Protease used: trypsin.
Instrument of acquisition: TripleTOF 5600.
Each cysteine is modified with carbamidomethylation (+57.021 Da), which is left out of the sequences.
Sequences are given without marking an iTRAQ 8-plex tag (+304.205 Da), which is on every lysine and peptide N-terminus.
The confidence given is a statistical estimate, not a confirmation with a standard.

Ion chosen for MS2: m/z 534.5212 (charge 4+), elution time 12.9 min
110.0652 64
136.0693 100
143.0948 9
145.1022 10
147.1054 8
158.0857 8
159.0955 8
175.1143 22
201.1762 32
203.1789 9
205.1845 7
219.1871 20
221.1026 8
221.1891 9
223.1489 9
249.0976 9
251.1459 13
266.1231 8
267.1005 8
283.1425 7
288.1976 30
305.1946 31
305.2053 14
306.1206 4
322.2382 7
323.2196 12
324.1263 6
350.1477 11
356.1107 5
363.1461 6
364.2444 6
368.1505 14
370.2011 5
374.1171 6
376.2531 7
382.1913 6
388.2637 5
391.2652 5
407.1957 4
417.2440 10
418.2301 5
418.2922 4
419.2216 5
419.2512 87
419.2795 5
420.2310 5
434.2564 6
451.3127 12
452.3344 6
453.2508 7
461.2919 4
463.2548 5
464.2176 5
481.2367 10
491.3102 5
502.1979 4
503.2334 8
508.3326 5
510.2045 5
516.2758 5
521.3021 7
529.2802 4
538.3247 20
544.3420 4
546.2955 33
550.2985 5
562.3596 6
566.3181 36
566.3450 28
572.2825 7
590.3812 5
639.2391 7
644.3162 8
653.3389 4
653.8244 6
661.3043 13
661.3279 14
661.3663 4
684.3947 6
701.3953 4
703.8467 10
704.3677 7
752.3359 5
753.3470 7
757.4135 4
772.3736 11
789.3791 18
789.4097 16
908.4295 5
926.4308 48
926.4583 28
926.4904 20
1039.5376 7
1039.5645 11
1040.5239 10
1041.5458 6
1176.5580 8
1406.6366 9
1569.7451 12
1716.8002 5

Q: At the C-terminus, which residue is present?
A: R, arginine.

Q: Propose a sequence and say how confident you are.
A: {"NFYTEHIHQDEEIR": 0.99}

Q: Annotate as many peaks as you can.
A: 288.1976 -> y(2), 417.2440 -> y(3), 546.2955 -> y(4), 661.3043 -> y(5), 789.3791 -> y(6), 926.4308 -> y(7), 1176.5580 -> y(9), 703.8467 -> y(11)(2+), 1569.7451 -> y(12), 1716.8002 -> y(13), 419.2512 -> b(1), 566.3181 -> b(2), 908.4295 -> y(7)-H2O, 644.3162 -> y(10)-H2O(2+), 391.2652 -> a(1), 538.3247 -> a(2), 701.3953 -> a(3), 356.1107 -> int DEE-H2O, 374.1171 -> int DEE, 481.2367 -> int TEHI